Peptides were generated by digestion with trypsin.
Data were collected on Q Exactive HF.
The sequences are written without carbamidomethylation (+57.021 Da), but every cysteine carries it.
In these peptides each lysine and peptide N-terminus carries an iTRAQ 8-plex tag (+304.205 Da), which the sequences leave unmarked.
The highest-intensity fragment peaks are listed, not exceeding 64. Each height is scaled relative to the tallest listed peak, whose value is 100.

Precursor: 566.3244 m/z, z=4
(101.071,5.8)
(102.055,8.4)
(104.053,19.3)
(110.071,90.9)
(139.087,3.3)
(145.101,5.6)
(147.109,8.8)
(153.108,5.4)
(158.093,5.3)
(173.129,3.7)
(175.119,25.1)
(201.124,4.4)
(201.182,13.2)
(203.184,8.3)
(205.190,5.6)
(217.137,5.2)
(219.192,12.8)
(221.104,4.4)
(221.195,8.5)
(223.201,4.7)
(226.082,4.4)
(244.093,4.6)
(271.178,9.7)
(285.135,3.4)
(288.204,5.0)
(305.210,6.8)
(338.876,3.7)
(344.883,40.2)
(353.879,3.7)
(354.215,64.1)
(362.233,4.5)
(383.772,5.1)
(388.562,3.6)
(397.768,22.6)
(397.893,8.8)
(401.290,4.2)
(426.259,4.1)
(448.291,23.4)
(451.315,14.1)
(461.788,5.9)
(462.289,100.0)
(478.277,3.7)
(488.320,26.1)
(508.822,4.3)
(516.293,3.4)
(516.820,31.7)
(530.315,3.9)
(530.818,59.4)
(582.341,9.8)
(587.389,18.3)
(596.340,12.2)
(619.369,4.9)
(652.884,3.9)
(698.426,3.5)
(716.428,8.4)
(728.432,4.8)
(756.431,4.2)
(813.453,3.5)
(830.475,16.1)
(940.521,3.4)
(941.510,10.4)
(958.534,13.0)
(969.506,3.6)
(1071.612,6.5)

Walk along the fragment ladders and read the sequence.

The precursor ion (m/z 566.3244, charge 4+) has a neutral mass of 2261.268 Da.

The y series goes from the C-terminus, and its starting value is water plus a proton (19.018):
y1 175.119: +156.101 = R
y2 288.204: +113.085 = L/I
y3 401.290: +113.086 = L/I
y4 488.320: +87.030 = S
y5 587.389: +99.069 = V
y6 716.428: +129.039 = E
y7 830.475: +114.047 = N
y8 958.534: +128.059 = Q
y9 1071.612: +113.078 = L/I
Remaining mass between the last y ion and MH+: 1190.66 = an unread stretch

From these steps alone: {1190.66}LQNEVSLLR. Read L as L or I.

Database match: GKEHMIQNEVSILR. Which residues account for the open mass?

- (itraq8)-GK(itraq8)EHM: calculated 1190.669, observed 1190.66
Peptide mass: 2261.278 Da (calculated).

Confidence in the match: near certain, 99%
Assigned peaks:
101.07	imm. Q
102.06	imm. E
104.05	imm. M
110.07	imm. H
158.09	y(1)-17
173.13	internal-SI-28
175.12	y(1)
201.12	internal-SI
226.08	internal-NE-18
244.09	internal-NE
271.18	y(2)-17
288.20	y(2)
305.21	intact tag
354.22	b(4)^3+
362.23	b(1)
397.77	b(2)^2+
397.89	b(5)^3+
401.29	y(3)
462.29	b(3)^2+
478.28	b(7)^3+
488.32	y(4)
516.29	b(8)^3+
530.82	b(4)^2+
587.39	y(5)
596.34	b(5)^2+
652.88	b(6)^2+
698.43	y(6)-18
716.43	y(6)
813.45	y(7)-17
830.48	y(7)
940.52	y(8)-18
941.51	y(8)-17
958.53	y(8)
1071.61	y(9)